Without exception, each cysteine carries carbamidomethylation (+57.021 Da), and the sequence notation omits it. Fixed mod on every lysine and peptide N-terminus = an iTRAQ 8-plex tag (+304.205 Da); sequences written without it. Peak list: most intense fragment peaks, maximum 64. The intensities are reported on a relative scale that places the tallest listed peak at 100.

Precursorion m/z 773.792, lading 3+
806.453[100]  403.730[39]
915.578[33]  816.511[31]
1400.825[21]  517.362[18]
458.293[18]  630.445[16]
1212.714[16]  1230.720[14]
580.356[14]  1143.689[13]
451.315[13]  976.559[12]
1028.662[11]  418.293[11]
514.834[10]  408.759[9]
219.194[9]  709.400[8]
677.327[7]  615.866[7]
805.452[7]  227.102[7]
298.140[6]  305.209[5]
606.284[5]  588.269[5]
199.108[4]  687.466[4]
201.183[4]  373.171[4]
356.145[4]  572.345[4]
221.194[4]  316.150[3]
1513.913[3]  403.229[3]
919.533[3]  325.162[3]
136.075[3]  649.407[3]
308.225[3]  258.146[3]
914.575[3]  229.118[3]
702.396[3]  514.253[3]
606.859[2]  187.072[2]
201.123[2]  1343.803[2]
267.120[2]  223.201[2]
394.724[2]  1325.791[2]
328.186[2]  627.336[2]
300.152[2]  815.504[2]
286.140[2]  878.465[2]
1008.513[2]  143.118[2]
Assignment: LVIGEVLDSLGIPEEK
Match confidence: very strong
Not ruled out: none found
Modified residues: only the fixed ones
Molecular formula: C91[13C]14H179N23[15N]2O32
Share of listed intensity explained: 78%
Bond coverage: 15 of 15
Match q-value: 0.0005
Protein's organism: Phaeodactylum tricornutum
Peak annotations: {"y1": 451.315, "y2": 580.356, "y3": 709.400, "y4": 806.453, "y4++": 403.730, "y5": 919.533, "y6": 976.559, "b1": 418.293, "b2": 517.362, "b3": 630.445, "b4": 687.466, "b5": 816.511, "b6": 915.578, "b7": 1028.662, "b8": 1143.689, "b9": 1230.720, "b10": 1343.803, "b11": 1400.825, "b12": 1513.913, "y4-H2O++": 394.724, "b9-H2O": 1212.714, "b10-H2O": 1325.791, "int GE": 187.072, "int PE-CO": 199.108, "int SL": 201.123, "int PE": 227.102, "int EV": 229.118, "int SLG": 258.146, "int GEV": 286.140, "int LDS-H2O": 298.140, "int IGE": 300.152, "int LDS": 316.150, "int VLD": 328.186, "int PEE": 356.145, "int DSLG": 373.171, "cleaved tag": 305.209}

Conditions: Sample: Phaeodactylum tricornutum. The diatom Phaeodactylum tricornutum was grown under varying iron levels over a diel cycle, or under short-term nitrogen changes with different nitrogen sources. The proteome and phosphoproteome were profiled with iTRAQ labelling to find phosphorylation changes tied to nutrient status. Sample details: material: cells. Enzymatic digestion was performed using trypsin. The experiment used LTQ Orbitrap Velos as its mass spectrometer.